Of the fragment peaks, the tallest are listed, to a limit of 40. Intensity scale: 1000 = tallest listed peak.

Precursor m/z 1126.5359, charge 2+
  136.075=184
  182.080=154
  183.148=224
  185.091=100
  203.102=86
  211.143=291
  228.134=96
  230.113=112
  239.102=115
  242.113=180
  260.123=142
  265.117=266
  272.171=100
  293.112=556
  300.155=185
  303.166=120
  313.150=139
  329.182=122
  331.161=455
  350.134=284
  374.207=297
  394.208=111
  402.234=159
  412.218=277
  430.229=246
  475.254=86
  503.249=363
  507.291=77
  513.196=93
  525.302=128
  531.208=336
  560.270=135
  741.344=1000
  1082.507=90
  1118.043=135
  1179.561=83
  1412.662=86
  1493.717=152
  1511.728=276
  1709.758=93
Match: TTGAVLDSGDGVTHTVPIYEGY - 0.99
Modifications: none | Elemental formula: C99H150N24O36 | Calculated monoisotopic mass: 2251.0645 Da | Precursor error: -3.2 ppm | Intensity explained: 90% | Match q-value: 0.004 | Observed mass: 2251.057 Da | Peptide ends: one end was not made by the enzyme | Residues whose order the peaks leave open: D7-V12, T13-T15, P17-I18, Y19-E20
Peaks accounted for:
182.080: y(1)
239.102: y(2)
531.208: y(4)
741.344: y(6)
1179.561: y(10)
1709.758: y(16)
203.102: b(2)
260.123: b(3)
331.161: b(4)
430.229: b(5)
1412.662: b(15)
1511.728: b(16)
350.134: y(3)-H2O
513.196: y(4)-H2O
185.091: b(2)-H2O
242.113: b(3)-H2O
313.150: b(4)-H2O
412.218: b(5)-H2O
525.302: b(6)-H2O
1493.717: b(16)-H2O
303.166: a(4)
402.234: a(5)
183.148: internal PI-CO
211.143: internal PI
228.134: internal GAV
230.113: internal TGA
265.117: internal YE-CO
293.112: internal YE
329.182: internal TGAV
374.207: internal PIY
503.249: internal PIYE
560.270: internal PIYEG
136.075: imm(Y)

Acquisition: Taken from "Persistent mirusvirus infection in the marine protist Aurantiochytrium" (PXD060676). Sample conditions: organism: Aurantiochytrium limacinum; strain: ATCC MYA-1381. The proteins underwent trypsin digestion. Fragmentation: HCD; instrument: Orbitrap Fusion Lumos.